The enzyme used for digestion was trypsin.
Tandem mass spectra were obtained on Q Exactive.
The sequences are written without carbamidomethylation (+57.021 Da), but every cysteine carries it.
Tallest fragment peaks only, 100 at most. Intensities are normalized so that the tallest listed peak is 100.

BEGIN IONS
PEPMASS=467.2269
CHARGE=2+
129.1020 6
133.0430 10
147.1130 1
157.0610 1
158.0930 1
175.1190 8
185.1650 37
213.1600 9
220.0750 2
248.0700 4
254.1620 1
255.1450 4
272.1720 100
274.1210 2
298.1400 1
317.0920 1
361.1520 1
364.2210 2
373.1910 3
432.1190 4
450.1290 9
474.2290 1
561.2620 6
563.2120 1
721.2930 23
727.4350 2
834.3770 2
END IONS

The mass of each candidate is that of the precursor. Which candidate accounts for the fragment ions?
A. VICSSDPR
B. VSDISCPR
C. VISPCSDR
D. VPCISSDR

A, peptide VICSSDPR. Looking at matched b and y ions, we get 9 for A, 3 for B, 5 for C and 2 for D.

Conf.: 99%
Labelled peaks: 272.1720 y2 | 185.1650 a2 | 721.2930 y6 | 133.0430 imm C(cam) | 450.1290 internal-CSSD | 213.1600 b2 | 175.1190 y1 | 561.2620 y5 | 248.0700 internal-CS | 255.1450 y2-NH3 | 373.1910 b3 | 220.0750 internal-CS-CO | 274.1210 internal-IC | 834.3770 y7 | 254.1620 y2-H2O | 158.0930 y1-NH3 | 474.2290 y4 | 361.1520 y6++